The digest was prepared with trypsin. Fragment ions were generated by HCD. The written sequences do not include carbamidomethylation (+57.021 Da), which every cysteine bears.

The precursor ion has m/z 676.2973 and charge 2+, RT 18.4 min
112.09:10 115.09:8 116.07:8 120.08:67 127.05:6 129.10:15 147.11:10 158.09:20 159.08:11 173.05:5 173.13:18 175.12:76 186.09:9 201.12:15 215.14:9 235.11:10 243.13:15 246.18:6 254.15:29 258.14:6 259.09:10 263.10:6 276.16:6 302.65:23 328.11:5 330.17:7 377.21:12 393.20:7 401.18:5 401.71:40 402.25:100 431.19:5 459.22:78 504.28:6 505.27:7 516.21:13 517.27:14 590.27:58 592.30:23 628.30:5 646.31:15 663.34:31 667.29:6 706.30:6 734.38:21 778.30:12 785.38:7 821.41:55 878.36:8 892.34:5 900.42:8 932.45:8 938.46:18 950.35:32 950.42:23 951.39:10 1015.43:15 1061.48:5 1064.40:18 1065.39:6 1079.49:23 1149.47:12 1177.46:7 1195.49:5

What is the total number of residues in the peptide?
Number of residues: 12.

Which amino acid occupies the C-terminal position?
The residue is arginine (R).

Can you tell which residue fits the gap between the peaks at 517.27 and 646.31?
The peaks are 129.04 apart, matching glutamate (E) with residue mass 129.04.

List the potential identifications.
GDFDDREDGGIR (99%)

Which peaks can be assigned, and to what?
[(112.09, "immonium R-NH3"), (120.08, "immonium F"), (158.09, "y_1-NH3"), (173.05, "b_2"), (175.12, "y_1"), (235.11, "internal-DF-CO"), (263.10, "internal-DF"), (393.20, "y_7-NH3++"), (401.71, "y_7++"), (402.25, "y_4"), (459.22, "y_8++"), (516.21, "internal-DDRE"), (517.27, "y_5"), (590.27, "y_10++"), (628.30, "y_6-H2O"), (646.31, "y_6"), (667.29, "prec-H2O++"), (785.38, "y_7-NH3"), (900.42, "y_8-NH3"), (950.35, "b_8"), (1015.43, "y_9-NH3"), (1149.47, "a_11"), (1177.46, "b_11")]

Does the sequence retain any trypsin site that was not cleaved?
1, namely after R6.

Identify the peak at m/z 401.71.
The peak at m/z 401.71 comes from y_7++, that is, the last 7 residues (REDGGIR), charge 2+.

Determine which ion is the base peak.
It is y_4 at m/z 402.25: the last 4 residues (GGIR), charge 1+.

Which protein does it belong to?
Calreticulin (A0A068YA41), residues 54 to 65; it is shared, with other genes numbering 1.